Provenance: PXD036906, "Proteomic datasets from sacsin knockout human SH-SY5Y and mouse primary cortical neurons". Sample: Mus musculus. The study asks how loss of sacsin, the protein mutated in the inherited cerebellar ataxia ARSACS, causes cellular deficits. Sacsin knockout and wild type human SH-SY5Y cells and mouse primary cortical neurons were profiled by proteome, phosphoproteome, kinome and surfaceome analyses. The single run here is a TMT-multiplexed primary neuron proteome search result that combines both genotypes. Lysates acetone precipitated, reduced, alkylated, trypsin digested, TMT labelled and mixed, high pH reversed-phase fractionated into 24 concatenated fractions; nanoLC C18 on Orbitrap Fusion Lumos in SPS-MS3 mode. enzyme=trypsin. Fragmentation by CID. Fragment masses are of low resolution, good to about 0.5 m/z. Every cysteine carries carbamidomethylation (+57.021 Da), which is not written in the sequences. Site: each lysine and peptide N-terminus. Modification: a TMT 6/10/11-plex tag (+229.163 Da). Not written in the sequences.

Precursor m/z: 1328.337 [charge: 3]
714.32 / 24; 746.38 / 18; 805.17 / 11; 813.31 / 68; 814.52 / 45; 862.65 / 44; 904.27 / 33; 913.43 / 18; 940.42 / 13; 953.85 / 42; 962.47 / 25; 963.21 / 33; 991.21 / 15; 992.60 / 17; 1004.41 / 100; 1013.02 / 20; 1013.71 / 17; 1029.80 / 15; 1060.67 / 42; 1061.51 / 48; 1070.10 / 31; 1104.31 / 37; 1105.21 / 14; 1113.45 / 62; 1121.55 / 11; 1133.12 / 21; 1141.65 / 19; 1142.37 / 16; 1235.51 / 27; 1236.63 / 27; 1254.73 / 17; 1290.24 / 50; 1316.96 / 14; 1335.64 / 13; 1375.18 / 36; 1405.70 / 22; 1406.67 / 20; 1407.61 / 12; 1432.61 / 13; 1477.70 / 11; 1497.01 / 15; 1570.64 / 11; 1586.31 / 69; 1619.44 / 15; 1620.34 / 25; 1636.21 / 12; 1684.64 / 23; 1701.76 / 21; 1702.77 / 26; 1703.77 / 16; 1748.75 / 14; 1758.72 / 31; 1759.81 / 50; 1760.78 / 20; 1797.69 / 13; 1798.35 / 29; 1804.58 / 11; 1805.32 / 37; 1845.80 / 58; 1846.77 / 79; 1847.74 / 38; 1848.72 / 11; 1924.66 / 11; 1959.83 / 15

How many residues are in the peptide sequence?
33 residues in total.

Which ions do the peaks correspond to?
746.38 = y4, 992.60 = y6 +FV, 1121.55 = y7 +E, 1235.51 = y8 +N, 1405.70 = y10 +AV, 1701.76 = y13 +PQA, 1758.72 = y14 +G, 1845.80 = y15 +S, 1748.75 = y31^2, 1797.69 = y32^2 +P, 714.32 = b5, 813.31 = b6 +V, 862.65 = b14^2, 962.47 = b16^2 +TV, 1013.02 = b17^2 +T, 1619.44 = b29^2, 1804.58 = b32^2 +EQL, 1113.45 = b19^2 or a9, 1141.65 = b20^2 or b9, 1684.64 = y29^2 or y13-NH3, 1406.67 = y10+i, 1702.77 = y13+i, 1846.77 = y15+i

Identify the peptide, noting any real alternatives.
CPAGVVPACHNSEDTVTISGPQAAVNEFVEQLK (0.99)

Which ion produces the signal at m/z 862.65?
The signal at m/z 862.65 corresponds to b14^2, namely the first 14 residues (CPAGVVPACHNSED), charge 2+.

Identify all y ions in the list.
y4, y6, y7, y8, y10, y13, y14, y15, y31 and y32.